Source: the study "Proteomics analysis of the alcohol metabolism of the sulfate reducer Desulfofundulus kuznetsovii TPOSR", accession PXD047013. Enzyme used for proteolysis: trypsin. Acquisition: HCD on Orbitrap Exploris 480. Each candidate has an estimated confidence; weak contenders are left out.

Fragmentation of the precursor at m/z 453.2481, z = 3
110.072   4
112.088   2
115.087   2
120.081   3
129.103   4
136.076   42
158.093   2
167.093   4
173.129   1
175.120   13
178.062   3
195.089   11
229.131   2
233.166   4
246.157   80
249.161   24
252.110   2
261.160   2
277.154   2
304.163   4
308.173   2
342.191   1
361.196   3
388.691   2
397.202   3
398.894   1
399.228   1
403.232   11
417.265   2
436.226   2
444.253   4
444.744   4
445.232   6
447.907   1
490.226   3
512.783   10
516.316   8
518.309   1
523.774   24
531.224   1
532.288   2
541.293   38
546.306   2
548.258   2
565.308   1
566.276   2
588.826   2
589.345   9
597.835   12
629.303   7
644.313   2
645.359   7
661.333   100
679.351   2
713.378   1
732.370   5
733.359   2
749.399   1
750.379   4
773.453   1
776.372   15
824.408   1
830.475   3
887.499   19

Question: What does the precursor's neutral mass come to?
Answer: 1356.722 Da, which is the difference m/z − 1.00728 multiplied by 3.

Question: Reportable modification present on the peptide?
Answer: Modifications to report: none.

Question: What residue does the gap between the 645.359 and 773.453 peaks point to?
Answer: Measured gap 128.094 versus residue mass 128.095: a match to lysine (K).

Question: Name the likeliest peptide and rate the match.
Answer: YIGHGGKEIVER
Match probability: 0.99
Also possible: nothing close

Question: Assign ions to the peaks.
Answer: imm. H 110.072, imm. R-NH3 112.088, imm. Y 136.076, y1-NH3 158.093, y1 175.120, a2 249.161, int. GHG 252.110, b2 277.154, y2 304.163, int. IGH 308.173, y9 3+ 342.191, y10 3+ 361.196, y11 3+ 398.894, y11 3+ iso1 399.228, y3 403.232, y8 2+ 444.253, y9 2+ 512.783, y4 516.316, y10-H2O 2+ 532.288, y10 2+ 541.293, y11-H2O 2+ 588.826, y11 2+ 597.835, y5 645.359, b7 713.378, y6 773.453, b8-H2O 824.408, y7 830.475, y8 887.499